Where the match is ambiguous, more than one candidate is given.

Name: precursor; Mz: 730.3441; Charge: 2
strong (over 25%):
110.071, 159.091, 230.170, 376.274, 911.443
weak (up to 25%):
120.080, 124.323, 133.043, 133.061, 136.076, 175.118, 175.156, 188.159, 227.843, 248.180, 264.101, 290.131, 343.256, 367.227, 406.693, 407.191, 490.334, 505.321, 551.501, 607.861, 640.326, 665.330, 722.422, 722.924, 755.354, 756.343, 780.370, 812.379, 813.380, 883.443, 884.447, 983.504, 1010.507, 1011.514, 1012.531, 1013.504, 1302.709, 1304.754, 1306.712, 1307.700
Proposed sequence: (tmt)-HGTDDGVVWMN
Confidence in the match: 99%
Mass error: -1.9 ppm
Explained intensity: 45%
Bonds covered: 8 of 10
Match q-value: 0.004
Taxon: Homo sapiens
Termini: one end was not made by the enzyme
Interpreted peaks: 110.071 = imm H, 133.061 = y1, 159.091 = imm W, 230.170 = cleaved tag, 264.101 = y2, 367.227 = b1, 406.693 = b6++, 640.326 = b4, 755.354 = b5, 812.379 = b6, 883.443 = a7, 911.443 = b7, 1010.507 = b8

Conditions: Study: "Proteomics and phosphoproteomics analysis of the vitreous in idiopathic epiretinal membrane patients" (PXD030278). The sample derives from Homo sapiens. Digestion of the proteins employed trypsin. Mass spectrometer: Orbitrap Exploris 480. Fragmentation method: HCD.